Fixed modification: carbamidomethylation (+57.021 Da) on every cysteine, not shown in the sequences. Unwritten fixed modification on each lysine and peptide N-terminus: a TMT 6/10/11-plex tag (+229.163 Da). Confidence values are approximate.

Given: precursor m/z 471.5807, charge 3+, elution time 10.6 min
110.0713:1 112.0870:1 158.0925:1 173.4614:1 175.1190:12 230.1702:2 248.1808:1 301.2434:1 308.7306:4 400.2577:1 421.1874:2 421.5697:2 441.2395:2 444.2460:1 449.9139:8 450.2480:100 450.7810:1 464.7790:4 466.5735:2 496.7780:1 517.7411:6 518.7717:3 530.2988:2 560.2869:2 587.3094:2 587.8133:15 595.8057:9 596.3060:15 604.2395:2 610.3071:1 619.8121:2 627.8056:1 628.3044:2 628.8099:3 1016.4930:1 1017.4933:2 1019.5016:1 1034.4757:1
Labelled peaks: 175.1190 [y_1]; 421.1874 [y_3]; 518.7717 [y_6++]; 496.7780 [b_4++]; 619.8121 [b_6++]; 158.0925 [y_1-NH3]; 1019.5016 [y_6-NH3]; 450.2480 [precursor-CH4SO+++]; 112.0870 [imm R-NH3]; 230.1702 [cleaved tag]
Peptide: M[Oxidation]KEEMDR
Conf.: probable
Molecular formula: C52[13C]8H103N13[15N]2O19S2 | Calculated mass: 1411.7205 Da | Precursor mass error: -0.2 ppm | Bond coverage: 3 of 6 | Organism: Homo sapiens | Measured neutral mass: 1411.720 Da | Order not fixed by the main ion series: K2-E4, M5-D6

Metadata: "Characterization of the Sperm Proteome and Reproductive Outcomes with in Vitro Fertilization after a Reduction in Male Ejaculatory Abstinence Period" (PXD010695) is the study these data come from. The sample comes from Homo sapiens. The sample: material: sperm from semen; clinical group: normal. Enzyme used for proteolysis: trypsin. Setup: Orbitrap Fusion, HCD.